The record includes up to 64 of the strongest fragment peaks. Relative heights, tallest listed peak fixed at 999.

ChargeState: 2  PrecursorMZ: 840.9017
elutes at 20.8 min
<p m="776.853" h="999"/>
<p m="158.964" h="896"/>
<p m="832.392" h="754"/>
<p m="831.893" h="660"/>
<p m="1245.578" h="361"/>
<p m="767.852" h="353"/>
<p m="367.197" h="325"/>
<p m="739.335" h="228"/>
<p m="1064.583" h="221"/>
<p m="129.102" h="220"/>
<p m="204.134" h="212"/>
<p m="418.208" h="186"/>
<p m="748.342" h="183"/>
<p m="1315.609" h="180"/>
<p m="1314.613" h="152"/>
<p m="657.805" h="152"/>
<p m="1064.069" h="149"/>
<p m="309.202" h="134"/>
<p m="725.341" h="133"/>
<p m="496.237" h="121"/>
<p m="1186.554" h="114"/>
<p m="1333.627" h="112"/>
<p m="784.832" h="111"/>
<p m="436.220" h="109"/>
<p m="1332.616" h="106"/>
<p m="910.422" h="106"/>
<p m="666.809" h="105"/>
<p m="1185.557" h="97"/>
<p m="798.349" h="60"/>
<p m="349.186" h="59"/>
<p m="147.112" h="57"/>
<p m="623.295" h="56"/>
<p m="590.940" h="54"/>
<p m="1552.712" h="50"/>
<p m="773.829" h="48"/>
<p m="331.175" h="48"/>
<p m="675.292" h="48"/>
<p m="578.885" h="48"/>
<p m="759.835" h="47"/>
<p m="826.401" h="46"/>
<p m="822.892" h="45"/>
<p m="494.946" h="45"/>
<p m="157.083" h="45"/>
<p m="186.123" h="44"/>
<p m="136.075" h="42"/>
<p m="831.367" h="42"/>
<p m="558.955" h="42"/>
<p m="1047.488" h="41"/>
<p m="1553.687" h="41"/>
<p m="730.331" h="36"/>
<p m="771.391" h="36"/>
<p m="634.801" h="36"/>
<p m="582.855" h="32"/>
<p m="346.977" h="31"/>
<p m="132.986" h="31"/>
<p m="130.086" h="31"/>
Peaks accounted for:
129.102	y1-H2O+
130.086	y1-NH3+
136.075	imm(Y)
147.112	y1+
186.123	b2+
204.134	y2+
331.175	b3-H2O+
349.186	b3+
367.197	y3+
418.208	b4-H2O+
436.220	b4+
496.237	y4+
623.295	y10++
657.805	b11++
666.809	y11++
730.331	b12-H2O++
739.335	b12++
748.342	y12++
767.852	b13++
771.391	b7+
776.853	y13++
831.893	parent-H2O++
832.392	parent-NH3++
910.422	y7+
1047.488	y8+
1185.557	b10+
1186.554	b10+ M+1
1245.578	y10+
1314.613	b11+
1315.609	y11-NH3+
1332.616	y11+
1333.627	y11+ M+1
1552.712	y13+
What it could be:
  KGYSPTHREEEYGK	0.99
Modifications: none | Elemental formula: C73H109N21O25 | Share of listed intensity explained: 73% | Bond coverage: 10 of 13 | Observed mass: 1679.789 Da | Order not shown by the fragments: P5-T6, R8-E10

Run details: Enzyme used for proteolysis: trypsin. Recorded with HCD fragmentation (instrument: Q Exactive).